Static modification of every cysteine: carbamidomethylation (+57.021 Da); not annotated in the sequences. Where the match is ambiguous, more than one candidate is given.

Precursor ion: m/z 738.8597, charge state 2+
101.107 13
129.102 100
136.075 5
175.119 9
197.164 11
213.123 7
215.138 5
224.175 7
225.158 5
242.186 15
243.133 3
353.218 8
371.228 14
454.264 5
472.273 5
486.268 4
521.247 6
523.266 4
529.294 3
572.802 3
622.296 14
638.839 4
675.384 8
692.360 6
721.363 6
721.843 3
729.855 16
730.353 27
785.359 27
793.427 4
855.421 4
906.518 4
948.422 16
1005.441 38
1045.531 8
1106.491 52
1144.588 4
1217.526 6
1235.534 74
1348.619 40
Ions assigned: 101.107 = a1 | 136.075 = imm. Y | 175.119 = y1 | 215.138 = int(LE-28) | 224.175 = b2-18 | 225.158 = b2-17 | 242.186 = b2 | 243.133 = int(LE) | 353.218 = b3-18 | 371.228 = b3 | 454.264 = b4-18 | 472.273 = b4 | 521.247 = y4 | 529.294 = b5 | 622.296 = y5 | 692.360 = b6 | 729.855 = parent-18^2 | 730.353 = parent-17^2 | 785.359 = y6 | 855.421 = b7 | 948.422 = y7 | 1005.441 = y8 | 1106.491 = y9 | 1217.526 = y10-18 | 1235.534 = y10 | 1348.619 = y11
Likeliest peptide: KLETGYYTTNMR [0.99]
Mods: none
Formula: C64H101N17O21S
Calculated monoisotopic mass: 1475.7079 Da
Stretches of unproven order: T9-M11

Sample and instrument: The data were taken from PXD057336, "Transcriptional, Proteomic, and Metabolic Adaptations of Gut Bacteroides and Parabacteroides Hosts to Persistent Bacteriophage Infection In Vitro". The digestion used trypsin. Recorded with HCD fragmentation (instrument: Orbitrap Exploris 480).